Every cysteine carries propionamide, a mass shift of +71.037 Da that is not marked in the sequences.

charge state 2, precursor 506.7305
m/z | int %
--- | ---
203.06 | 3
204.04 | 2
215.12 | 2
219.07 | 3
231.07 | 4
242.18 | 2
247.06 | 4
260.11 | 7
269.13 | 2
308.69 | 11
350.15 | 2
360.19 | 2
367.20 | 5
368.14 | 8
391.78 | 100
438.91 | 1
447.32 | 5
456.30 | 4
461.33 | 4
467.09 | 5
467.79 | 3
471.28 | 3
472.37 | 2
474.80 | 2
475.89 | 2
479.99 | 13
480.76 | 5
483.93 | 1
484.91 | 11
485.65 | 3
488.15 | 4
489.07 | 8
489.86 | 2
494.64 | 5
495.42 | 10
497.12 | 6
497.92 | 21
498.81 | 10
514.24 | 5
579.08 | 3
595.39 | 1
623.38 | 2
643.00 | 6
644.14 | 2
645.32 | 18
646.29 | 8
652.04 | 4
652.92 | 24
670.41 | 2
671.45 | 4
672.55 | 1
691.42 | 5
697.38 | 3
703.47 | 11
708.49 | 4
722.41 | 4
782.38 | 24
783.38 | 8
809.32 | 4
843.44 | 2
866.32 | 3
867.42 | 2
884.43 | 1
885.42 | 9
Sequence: TEHMFYGK (prob. 99%)
PTMs: none
Chemical formula: C46H65N11O13S
Calculated mass: 1011.4484 Da
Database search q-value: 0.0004
Order not shown by the fragments: none
Assignments: 203.06 a(2) | 231.07 b(2) | 367.20 y(3) | 368.14 b(3) | 391.78 y(6)^2 | 456.30 y(7)^2 | 497.92 precursor-H2O^2 | 514.24 y(4) | 645.32 y(5) | 646.29 b(5) | 782.38 y(6) | 783.38 y(6) isotope | 809.32 b(6) | 866.32 b(7)

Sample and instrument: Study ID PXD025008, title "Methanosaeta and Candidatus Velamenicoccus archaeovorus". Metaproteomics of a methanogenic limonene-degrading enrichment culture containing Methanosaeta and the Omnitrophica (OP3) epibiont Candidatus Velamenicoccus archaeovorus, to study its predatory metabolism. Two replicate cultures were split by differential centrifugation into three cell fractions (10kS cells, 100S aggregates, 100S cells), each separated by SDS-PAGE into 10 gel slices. Sample details: run type: fraction series; organism: Methanosaeta and Candidatus Velamenicoccus archaeovorus (enrichment culture); material: cells; medium: methanogenic medium with limonene as carbon source; extract: 10 000 S pellet (10kS cells); fraction: gel slice 02. Digested with trypsin. Which instrument and fragmentation? LTQ Orbitrap Velos and CID. Fragments were measured at unit resolution, so match them within 0.5 m/z.